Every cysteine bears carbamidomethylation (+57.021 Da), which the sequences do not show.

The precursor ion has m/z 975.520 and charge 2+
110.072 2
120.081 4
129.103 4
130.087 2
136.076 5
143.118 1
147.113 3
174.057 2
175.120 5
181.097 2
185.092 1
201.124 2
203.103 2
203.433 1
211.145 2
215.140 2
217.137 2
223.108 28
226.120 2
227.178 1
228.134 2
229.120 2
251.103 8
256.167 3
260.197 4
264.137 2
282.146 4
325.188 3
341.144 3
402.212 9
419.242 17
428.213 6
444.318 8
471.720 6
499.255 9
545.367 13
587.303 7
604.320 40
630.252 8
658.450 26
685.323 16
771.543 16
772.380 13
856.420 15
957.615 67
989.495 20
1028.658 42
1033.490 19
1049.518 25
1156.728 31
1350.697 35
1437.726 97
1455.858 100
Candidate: SYEDPTTQAWILTAILK - confident
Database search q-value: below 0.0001
Measured neutral mass: 1949.025 Da
Order not shown by the fragments: S1-Y2, E3-D4, P5-Q8, A14-I15
Peaks accounted for: y1-H2O at 129.103, y1-NH3 at 130.087, Y immonium at 136.076, y1 at 147.113, TT-H2O internal at 185.092, TT internal at 203.103, LT internal at 215.140, a2 at 223.108, IL internal at 227.178, b2 at 251.103, y2 at 260.197, PTTQ internal at 428.213, y4 at 444.318, PTTQA internal at 499.255, y5 at 545.367, y6 at 658.450, y7 at 771.543, y8 at 957.615, y9 at 1028.658, y13 at 1455.858

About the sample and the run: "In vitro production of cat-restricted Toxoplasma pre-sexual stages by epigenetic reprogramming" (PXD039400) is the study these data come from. Species in the dataset: Homo sapiens and Toxoplasma gondii RH. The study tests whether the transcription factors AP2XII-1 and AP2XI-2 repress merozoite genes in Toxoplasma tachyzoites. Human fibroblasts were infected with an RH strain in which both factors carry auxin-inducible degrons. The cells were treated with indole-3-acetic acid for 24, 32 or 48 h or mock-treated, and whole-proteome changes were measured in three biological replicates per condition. Recorded for this sample: strain: RH AP2XII-1 mAID / AP2XI-2 mAID; material: infected human foreskin fibroblast cells; genotype: AP2XII-1 and AP2XI-2 conditional double knockdown (auxin-inducible degron); treatment: indole-3-acetic acid (AP2 depletion); time: 48 h; medium: DMEM with 10% fetal bovine serum. Enzyme used for proteolysis: trypsin. Run on Q Exactive HF.